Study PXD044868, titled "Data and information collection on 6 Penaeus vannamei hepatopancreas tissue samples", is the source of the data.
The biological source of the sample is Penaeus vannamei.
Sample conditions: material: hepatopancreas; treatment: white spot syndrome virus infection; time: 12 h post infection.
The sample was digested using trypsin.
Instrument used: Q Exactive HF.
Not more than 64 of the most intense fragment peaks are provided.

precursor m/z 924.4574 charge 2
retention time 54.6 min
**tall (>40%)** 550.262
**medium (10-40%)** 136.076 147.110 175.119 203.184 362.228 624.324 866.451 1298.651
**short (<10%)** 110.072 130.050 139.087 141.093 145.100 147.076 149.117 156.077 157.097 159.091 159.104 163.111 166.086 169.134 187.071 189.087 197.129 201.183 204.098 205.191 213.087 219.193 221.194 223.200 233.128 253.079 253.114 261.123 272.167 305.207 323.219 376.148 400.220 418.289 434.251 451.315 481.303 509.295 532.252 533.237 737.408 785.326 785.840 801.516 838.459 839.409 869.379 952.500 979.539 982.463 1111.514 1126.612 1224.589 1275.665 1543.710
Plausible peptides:
* (itraq8)-GFDLELFGDPYDR (99%)
Modified residues: an iTRAQ 8-plex tag on the N-terminus
Explained intensity: 57%
Organism: Penaeus vannamei
Measured neutral mass: 1846.900 Da
Cleavage: one end was not made by the enzyme
Fragment ions: 550.26 y4, 175.12 y1, 624.32 b3, 362.23 b1, 866.45 b5, 1298.65 b9, 136.08 Y immonium, 533.24 y4-NH3, 979.54 b6, 509.30 b2, 1224.59 y10, 737.41 b4, 481.30 a2, 233.13 int. PY-CO, 213.09 int. DP, 982.46 y8, 532.25 y4-H2O, 838.46 a5, 1111.51 y9, 376.15 int. DPY, 869.38 y7, 261.12 int. PY, 1126.61 b7